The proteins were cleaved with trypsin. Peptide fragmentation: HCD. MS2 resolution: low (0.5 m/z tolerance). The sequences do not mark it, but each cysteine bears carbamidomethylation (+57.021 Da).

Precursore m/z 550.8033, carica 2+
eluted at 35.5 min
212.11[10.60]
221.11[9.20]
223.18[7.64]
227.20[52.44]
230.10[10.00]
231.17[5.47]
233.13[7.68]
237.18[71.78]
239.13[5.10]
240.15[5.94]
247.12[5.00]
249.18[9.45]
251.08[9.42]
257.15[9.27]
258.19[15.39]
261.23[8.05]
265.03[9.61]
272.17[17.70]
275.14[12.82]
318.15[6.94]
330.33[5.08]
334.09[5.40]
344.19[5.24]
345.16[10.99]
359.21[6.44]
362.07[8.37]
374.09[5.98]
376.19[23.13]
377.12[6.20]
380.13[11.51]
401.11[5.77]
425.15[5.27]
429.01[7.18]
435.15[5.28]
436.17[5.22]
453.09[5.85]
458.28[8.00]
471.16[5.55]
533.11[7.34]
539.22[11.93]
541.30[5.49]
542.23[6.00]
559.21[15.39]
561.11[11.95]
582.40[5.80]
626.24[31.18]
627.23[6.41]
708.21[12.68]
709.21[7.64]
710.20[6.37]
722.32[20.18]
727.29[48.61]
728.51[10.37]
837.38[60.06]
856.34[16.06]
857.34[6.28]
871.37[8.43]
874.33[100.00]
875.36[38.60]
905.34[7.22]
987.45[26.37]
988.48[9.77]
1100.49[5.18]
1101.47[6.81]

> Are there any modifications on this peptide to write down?
No modifications to list.

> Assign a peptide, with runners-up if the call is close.
#1 ILFTSYTQK (99%)

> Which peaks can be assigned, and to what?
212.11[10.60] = ?
221.11[9.20] = ?
223.18[7.64] = ?
227.20[52.44] = b2+
230.10[10.00] = ?
231.17[5.47] = ?
233.13[7.68] = ?
237.18[71.78] = ?
239.13[5.10] = ?
240.15[5.94] = ?
247.12[5.00] = ?
249.18[9.45] = ?
251.08[9.42] = ?
257.15[9.27] = y2-H2O+
258.19[15.39] = ?
261.23[8.05] = y4-H2O++
265.03[9.61] = ?
272.17[17.70] = ?
275.14[12.82] = y2+
318.15[6.94] = ?
330.33[5.08] = ?
334.09[5.40] = ?
344.19[5.24] = ?
345.16[10.99] = ?
359.21[6.44] = y3-NH3+
362.07[8.37] = ?
374.09[5.98] = b3+
376.19[23.13] = y3+
377.12[6.20] = y3+ M+1
380.13[11.51] = ?
401.11[5.77] = ?
425.15[5.27] = ?
429.01[7.18] = ?
435.15[5.28] = ?
436.17[5.22] = ?
453.09[5.85] = ?
458.28[8.00] = ?
471.16[5.55] = ?
533.11[7.34] = ?
539.22[11.93] = y4+
541.30[5.49] = ?
542.23[6.00] = ?
559.21[15.39] = ?
561.11[11.95] = ?
582.40[5.80] = ?
626.24[31.18] = y5+
627.23[6.41] = y5+ M+1
708.21[12.68] = ?
709.21[7.64] = ?
710.20[6.37] = ?
722.32[20.18] = ?
727.29[48.61] = y6+
728.51[10.37] = ?
837.38[60.06] = ?
856.34[16.06] = y7-H2O+
857.34[6.28] = ?
871.37[8.43] = ?
874.33[100.00] = y7+
875.36[38.60] = y7+ M+1
905.34[7.22] = ?
987.45[26.37] = y8+
988.48[9.77] = y8+ M+1
1100.49[5.18] = ?
1101.47[6.81] = ?

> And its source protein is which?
Uncharacterized protein YdjN (ydjN, O34353), residues 242 to 250.

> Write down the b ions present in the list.
b2 and b3.